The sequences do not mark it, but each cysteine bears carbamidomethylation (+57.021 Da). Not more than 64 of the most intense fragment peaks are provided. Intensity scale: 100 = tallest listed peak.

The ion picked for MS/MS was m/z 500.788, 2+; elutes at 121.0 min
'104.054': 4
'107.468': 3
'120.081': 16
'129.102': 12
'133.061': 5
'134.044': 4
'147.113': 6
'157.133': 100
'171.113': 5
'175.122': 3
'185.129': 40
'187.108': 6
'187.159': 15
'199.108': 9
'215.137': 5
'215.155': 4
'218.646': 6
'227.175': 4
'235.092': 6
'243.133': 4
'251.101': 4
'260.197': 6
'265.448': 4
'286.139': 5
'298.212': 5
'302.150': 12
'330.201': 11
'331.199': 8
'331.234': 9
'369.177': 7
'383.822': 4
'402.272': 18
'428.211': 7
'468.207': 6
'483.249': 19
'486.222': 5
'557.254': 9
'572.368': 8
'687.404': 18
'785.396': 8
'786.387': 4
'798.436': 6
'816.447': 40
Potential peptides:
1. ALEDAVAALK (99%)
Modified residues: none; Chemical formula: C44H77N11O15; Observed mass: 999.561 Da; Order not fixed by the main ion series: A1-L2, D4-V6
Matched peaks: y1-H2O 129.102 | y1 147.113 | a2 157.133 | int. AV 171.113 | b2 185.129 | int. LE-CO 215.137 | int. LE 243.133 | y2 260.197 | int. DAV 286.139 | y3 331.234 | y4 402.272 | y7 687.404 | y8-H2O 798.436 | y8 816.447

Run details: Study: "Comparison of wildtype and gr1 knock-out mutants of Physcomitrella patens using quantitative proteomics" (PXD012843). Taxonomy: Physcomitrium patens. Sample conditions: material: protonema; treatment: high light; time: 1 h; mixed genotypes: wild type background (plastid roGFP2 sensor line) and gr1 knockout. The enzyme used for digestion was trypsin. Peptides were fragmented with HCD and the spectra were recorded on Q Exactive.